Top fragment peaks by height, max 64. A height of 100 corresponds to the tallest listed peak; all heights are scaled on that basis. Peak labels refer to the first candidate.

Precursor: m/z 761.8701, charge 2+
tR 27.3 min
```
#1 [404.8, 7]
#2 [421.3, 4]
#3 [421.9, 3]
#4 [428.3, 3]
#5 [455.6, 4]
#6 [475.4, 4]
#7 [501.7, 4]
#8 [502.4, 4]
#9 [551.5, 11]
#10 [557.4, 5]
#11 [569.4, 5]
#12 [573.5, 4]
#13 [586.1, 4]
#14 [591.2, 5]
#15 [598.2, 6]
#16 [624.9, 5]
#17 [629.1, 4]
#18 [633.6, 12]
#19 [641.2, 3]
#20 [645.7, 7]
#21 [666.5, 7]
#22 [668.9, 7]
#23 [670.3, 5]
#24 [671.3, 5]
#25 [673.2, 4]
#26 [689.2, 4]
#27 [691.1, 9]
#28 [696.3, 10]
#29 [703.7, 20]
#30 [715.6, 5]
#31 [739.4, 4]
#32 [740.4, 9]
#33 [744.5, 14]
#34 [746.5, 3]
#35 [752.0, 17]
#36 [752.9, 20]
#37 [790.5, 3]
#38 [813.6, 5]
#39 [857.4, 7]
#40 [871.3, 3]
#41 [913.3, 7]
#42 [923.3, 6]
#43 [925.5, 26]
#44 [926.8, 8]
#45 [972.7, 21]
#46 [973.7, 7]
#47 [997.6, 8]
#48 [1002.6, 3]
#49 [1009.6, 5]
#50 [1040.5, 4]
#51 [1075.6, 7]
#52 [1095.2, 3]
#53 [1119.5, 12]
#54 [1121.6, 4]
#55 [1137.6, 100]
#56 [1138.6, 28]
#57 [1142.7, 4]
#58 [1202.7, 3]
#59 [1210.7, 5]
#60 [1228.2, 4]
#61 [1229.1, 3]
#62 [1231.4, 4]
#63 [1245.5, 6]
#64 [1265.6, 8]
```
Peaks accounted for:
- y5+, 551.5
- y6+, 666.5
- y9+, 925.5
- y10+, 1040.5
- y11+, 1137.6
- y12+, 1265.6
- y12++, 633.6
- b9+, 857.4
- b12+, 1142.7
- y11-H2O+, 1119.5
- precursor-H2O++, 752.9
- y11+ isotope, 1138.6
Best candidate: SAVKPDSGDDGISFK (99%)
Molecular formula: C65H103N17O25
Calculated mass: 1521.7311 Da
Error: -3.6 ppm
Matched intensity: 43%
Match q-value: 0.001
Order taken from the database: S1-V3, S7-D9, G11-I12, S13-K15

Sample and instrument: The sample originates from Arabidopsis thaliana. Sample conditions: material: recombinant phototropin2 protein; genotype: wild type Phot2. Proteins were subjected to digestion with trypsin. How were the spectra acquired? On LTQ Orbitrap, using CID. Fragments were measured at unit resolution, so match them within 0.5 m/z.